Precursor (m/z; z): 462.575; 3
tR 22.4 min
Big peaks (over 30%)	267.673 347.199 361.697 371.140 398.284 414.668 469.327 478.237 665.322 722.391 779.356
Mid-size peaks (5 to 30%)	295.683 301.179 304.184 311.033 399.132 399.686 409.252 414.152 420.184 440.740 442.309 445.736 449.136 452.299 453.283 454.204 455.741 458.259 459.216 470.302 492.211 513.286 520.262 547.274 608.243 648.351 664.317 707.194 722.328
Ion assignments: 347.199 -> y3, 478.237 -> y4, 664.317 -> y5, 779.356 -> y6, 470.302 -> b4, 304.184 -> b5++, 722.391 -> b6, 361.697 -> b6++, 520.262 -> b8++, 452.299 -> b4-H2O, 453.283 -> b4-NH3, 445.736 -> b7-H2O++, 547.274 -> b9-NH3++, 442.309 -> a4
Shortlist:
1. RVITHDWMATR (0.99)
Mods: none
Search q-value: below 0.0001
Order not fixed by the main ion series: R1-T4, A9-R11

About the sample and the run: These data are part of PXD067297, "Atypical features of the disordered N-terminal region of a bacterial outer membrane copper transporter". Sample species: Caulobacter vibrioides NA1000. Experimental condition: strain: NA1000; medium: PYE. Enzymatic digestion was performed using trypsin. MS used: timsTOF Pro.